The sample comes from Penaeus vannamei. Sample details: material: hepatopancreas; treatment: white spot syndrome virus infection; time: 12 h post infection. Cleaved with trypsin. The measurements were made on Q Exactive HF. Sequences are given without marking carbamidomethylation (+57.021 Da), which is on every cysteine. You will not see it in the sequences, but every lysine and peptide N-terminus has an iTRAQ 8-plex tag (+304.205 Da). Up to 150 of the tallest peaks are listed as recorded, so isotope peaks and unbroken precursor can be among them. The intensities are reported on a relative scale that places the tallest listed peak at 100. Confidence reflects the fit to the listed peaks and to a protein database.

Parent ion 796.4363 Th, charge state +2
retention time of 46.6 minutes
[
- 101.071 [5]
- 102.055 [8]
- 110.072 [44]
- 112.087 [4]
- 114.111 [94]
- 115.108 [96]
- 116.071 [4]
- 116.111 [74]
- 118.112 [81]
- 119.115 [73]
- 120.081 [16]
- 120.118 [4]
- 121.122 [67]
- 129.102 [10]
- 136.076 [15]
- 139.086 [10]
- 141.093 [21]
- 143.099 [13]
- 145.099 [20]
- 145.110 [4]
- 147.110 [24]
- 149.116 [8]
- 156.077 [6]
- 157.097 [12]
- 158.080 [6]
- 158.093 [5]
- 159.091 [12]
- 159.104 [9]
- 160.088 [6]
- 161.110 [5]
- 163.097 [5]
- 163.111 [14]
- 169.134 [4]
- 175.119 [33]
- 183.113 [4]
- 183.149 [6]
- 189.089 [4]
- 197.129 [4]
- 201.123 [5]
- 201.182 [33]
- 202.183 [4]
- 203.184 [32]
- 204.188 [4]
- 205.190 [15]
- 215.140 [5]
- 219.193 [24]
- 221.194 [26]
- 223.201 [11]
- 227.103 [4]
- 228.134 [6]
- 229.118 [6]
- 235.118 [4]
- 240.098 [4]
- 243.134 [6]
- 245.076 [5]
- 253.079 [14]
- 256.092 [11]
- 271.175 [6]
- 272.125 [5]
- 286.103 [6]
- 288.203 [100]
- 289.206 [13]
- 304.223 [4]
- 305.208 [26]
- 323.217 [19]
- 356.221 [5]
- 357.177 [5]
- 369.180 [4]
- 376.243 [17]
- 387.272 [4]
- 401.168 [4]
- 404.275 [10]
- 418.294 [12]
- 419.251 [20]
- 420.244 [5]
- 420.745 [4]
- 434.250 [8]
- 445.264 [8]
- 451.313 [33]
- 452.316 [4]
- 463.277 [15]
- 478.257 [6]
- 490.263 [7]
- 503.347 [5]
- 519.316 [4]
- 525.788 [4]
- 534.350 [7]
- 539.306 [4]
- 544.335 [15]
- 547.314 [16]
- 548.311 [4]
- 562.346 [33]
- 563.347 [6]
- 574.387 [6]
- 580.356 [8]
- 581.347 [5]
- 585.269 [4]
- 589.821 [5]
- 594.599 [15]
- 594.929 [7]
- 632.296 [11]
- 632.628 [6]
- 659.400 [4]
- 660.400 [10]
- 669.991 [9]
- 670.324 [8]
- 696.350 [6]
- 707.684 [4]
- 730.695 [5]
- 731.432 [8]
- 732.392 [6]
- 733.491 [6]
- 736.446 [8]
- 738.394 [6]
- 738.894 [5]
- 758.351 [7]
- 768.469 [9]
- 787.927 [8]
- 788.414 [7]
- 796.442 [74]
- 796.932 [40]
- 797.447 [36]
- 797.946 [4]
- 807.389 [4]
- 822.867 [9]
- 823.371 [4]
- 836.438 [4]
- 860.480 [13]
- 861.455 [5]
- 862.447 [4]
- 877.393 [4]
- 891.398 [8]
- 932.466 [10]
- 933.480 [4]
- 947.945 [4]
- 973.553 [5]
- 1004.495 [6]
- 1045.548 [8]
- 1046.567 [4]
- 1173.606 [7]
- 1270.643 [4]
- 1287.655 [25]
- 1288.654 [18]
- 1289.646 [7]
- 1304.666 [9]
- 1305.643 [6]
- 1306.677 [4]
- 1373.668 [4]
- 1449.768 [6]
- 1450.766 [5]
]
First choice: NQLAELESDLR
Reliability: 99%
PTMs: only the fixed ones; Theoretical neutral mass: 1590.8520 Da; Mass error: +3.8 ppm; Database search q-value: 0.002; Source protein: Calcium uniporter protein (C7M84_018834, A0A423SGC1); Species: Penaeus vannamei; Measured neutral mass: 1590.858 Da
Fragment ions: 101.071 Imm-Q, 102.055 Imm-E, 112.087 Imm-R-NH3, 114.111 reporter ion, 115.108 reporter ion, 116.111 reporter ion, 118.112 reporter ion, 119.115 reporter ion, 120.118 reporter ion, 121.122 reporter ion, 158.093 y1-NH3, 175.119 y1, 271.175 y2-NH3, 288.203 y2, 289.206 y2+i, 419.251 b1, 490.263 y4, 519.316 a2, 547.314 b2, 660.400 b3, 731.432 b4, 732.392 y6, 787.927 precursor-NH3^2, 860.480 b5, 932.466 y8, 973.553 b6, 1045.548 y9, 1173.606 y10, 1287.655 b9-NH3, 1288.654 b9-NH3+i, 1289.646 b9-NH3+2i, 1304.666 b9